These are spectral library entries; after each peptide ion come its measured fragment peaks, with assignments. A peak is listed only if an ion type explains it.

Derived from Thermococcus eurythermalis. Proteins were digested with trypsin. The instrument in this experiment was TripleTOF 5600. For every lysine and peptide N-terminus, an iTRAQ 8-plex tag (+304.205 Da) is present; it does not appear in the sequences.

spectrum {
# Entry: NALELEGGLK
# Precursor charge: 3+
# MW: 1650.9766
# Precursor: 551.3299
ProductMz,I(rel),assignment
419.253,100,b1
490.289,93,b2
732.408,67,b4
451.317,64,y1
603.375,54,b3
462.297,29,a2
678.435,15,y4
575.384,14,a3
845.521,14,b5
564.409,13,y2
391.263,8,a1
621.403,8,y3
102.057,7,E immonium
920.566,6,y6
807.514,6,y5
187.074,5,internal EG
789.456,5,y5-18
1088.593,5,b8
}
Conf.: 99%